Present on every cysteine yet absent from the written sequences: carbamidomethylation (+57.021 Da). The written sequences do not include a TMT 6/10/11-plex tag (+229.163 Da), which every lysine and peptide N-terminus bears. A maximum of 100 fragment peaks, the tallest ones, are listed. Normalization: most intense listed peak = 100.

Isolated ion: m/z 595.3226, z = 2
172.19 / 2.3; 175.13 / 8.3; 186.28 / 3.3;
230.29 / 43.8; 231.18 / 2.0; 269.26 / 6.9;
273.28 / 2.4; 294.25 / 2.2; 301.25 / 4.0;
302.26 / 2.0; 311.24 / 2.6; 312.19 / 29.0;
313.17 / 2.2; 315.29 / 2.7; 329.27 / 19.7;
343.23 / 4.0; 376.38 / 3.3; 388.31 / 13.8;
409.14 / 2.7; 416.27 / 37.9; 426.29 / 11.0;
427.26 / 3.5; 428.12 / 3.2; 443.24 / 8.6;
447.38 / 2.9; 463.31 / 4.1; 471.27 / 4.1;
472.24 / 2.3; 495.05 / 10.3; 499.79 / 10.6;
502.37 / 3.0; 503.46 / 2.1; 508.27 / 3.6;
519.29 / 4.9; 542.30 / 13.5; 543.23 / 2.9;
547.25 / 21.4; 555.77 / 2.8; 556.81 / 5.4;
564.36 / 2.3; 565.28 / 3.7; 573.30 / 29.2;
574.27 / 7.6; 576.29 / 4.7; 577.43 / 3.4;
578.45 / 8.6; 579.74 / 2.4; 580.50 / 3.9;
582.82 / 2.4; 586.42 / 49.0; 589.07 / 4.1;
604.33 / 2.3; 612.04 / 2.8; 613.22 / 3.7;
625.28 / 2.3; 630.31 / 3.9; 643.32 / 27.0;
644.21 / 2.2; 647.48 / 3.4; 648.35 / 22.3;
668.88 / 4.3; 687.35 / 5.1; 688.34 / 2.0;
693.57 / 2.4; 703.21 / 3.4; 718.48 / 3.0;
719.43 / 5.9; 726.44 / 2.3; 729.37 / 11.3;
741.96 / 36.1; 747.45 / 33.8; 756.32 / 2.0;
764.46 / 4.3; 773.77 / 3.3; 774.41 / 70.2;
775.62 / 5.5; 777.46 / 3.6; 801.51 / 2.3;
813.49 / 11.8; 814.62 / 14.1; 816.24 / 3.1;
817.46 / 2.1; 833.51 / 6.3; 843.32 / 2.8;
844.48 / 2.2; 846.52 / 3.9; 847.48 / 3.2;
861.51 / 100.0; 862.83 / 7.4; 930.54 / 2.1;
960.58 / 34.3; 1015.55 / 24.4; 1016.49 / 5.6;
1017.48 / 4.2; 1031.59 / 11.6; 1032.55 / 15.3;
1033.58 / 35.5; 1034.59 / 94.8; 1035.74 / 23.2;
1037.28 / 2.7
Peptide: WMTVNPGR (confidence 0.99)
Error: +2.5 ppm
Bonds covered: 6 of 7
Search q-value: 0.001
Protein match: Ankyrin repeat protein (PAPYR_10338, A0ABQ8U654)
Position in protein: 448-455
Residues the ladder does not order: P6-G7
Identified fragments:
175.13	y1
311.24	y3-H2O
312.19	y3-NH3
329.27	y3
388.31	a1
416.27	b1
426.29	y4-NH3
427.26	y4-NH3 isotope
443.24	y4
519.29	a2
542.30	y5
543.23	y5 isotope
547.25	b2
586.42	parent-H2O++
630.31	b3-H2O
643.32	y6
644.21	y6 isotope
648.35	b3
719.43	a4
729.37	b4-H2O
747.45	b4
774.41	y7
833.51	a5
861.51	b5
930.54	a6
1015.55	b7
1016.49	b7 isotope

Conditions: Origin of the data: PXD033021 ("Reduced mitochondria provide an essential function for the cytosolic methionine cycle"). The biological material was derived from Paratrimastix pyriformis. Sample details: material: cells; tmt channels: differential centrifugation subcellular fractions (LOPIT). Digestion of the proteins employed trypsin. Setup: Orbitrap Fusion, CID. Expect fragment mass errors of up to 0.5 m/z.